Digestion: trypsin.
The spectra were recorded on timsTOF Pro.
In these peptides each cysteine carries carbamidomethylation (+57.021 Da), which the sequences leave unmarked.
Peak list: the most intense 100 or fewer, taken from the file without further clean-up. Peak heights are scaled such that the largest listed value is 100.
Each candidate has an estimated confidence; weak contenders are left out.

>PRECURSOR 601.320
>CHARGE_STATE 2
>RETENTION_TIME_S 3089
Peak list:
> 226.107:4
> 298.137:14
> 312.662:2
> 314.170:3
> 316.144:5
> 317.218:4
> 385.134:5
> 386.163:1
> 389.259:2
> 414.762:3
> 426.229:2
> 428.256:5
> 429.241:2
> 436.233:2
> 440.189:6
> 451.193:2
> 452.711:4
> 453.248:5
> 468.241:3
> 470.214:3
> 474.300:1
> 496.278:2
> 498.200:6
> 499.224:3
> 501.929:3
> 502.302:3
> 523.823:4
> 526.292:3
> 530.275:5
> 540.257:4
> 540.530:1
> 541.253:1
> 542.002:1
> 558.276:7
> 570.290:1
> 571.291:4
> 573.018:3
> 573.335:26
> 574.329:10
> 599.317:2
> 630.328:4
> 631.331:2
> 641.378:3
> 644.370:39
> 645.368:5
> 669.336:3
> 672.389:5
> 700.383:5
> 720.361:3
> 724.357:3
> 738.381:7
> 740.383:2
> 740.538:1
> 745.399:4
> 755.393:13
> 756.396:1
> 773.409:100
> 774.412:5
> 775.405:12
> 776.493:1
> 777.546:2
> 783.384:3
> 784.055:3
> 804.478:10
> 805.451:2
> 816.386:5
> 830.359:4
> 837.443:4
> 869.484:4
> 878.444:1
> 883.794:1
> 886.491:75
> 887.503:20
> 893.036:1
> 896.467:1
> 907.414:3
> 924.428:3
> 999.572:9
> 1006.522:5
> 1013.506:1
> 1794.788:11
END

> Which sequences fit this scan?
- DSILEAANAGIK (0.99)

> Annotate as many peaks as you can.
{"317.218": "y3 +GIK", "502.302": "y5 +NA", "573.335": "y6 +A", "644.370": "y7 +A", "773.409": "y8 +E", "886.491": "y9 +L", "999.572": "y10 +I", "316.144": "b3 +DSI", "429.241": "b4 +L", "558.276": "b5 +E", "314.170": "y7-NH3^2", "755.393": "y8-H2O", "869.484": "y9-NH3", "298.137": "b3-H2O", "540.257": "b5-H2O", "924.428": "b10-H2O", "386.163": "EAAN internal", "645.368": "y7+i", "756.396": "y8-H2O+i", "774.412": "y8+i"}

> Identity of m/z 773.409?
Ion y8 is the peak at m/z 773.409: the last 8 residues (EAANAGIK), charge 1+.

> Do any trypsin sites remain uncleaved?
Missed cleavages: none.